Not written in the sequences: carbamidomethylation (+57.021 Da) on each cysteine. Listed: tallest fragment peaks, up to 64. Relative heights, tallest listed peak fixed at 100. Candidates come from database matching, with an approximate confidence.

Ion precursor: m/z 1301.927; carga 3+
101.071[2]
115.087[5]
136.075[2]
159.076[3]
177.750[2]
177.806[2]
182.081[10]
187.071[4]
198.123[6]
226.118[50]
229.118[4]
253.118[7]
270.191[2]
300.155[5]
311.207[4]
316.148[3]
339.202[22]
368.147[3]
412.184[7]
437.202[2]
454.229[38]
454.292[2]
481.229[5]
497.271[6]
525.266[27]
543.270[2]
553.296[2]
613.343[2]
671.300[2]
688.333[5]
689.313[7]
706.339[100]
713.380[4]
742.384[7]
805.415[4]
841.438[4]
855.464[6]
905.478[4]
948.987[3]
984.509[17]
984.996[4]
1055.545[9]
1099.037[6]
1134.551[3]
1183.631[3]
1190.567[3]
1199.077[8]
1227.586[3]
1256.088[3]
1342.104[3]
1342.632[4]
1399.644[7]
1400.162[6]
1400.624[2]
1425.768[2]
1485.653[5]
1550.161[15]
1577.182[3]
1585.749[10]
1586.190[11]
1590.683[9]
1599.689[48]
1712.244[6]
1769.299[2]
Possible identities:
1. LRSQQELEAKLEQQQSAGGDAEGGGDDGDEVPQIDAY (very strong)
Modifications: none | Monoisotopic mass: 3902.7678 Da | Cleavages seen: 24 of 36 | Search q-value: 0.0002 | Protein match: Cytoskeleton-associated protein 5 (CKAP5, Q14008) | Location: 232-268 | Protein's organism: Homo sapiens
Explained peaks:
101.071[2] "imm(Q)"
115.087[5] "?"
136.075[2] "imm(Y)"
159.076[3] "int. SA"
177.750[2] "?"
177.806[2] "?"
182.081[10] "y1"
187.071[4] "int. DA"
198.123[6] "int. PQ-CO"
226.118[50] "int. PQ"
229.118[4] "int. EV"
253.118[7] "y2"
270.191[2] "b2"
300.155[5] "int. IDA"
311.207[4] "?"
316.148[3] "?"
339.202[22] "int. PQI"
368.147[3] "y3"
412.184[7] "?"
437.202[2] "?"
454.229[38] "int. EVPQ"
454.292[2] "?"
481.229[5] "y4"
497.271[6] "?"
525.266[27] "int. PQIDA"
543.270[2] "?"
553.296[2] "?"
613.343[2] "b5"
671.300[2] "?"
688.333[5] "y6-H2O"
689.313[7] "y6-NH3"
706.339[100] "y6"
713.380[4] "b12 2+"
742.384[7] "b6"
805.415[4] "y7"
841.438[4] "b14 2+"
855.464[6] "b7"
905.478[4] "b15 2+"
948.987[3] "b16 2+"
984.509[17] "b8"
984.996[4] "?"
1055.545[9] "b9"
1099.037[6] "b20 2+"
1134.551[3] "b21 2+"
1183.631[3] "b10"
1190.567[3] "b22-NH3 2+"
1199.077[8] "b22 2+"
1227.586[3] "b23 2+"
1256.088[3] "b24 2+"
1342.104[3] "?"
1342.632[4] "?"
1399.644[7] "b27 2+"
1400.162[6] "?"
1400.624[2] "?"
1425.768[2] "b12"
1485.653[5] "b29 2+"
1550.161[15] "b30 2+"
1577.182[3] "?"
1585.749[10] "?"
1586.190[11] "?"
1590.683[9] "?"
1599.689[48] "?"
1712.244[6] "?"
1769.299[2] "?"

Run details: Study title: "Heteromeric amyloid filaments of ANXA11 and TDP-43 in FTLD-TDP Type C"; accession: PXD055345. The biological source of the sample is Homo sapiens. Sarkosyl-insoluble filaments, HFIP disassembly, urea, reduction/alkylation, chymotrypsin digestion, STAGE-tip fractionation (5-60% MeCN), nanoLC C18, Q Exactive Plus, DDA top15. Protease for the digest: chymotrypsin. MS instrument: Q Exactive Plus | fragmentation: HCD.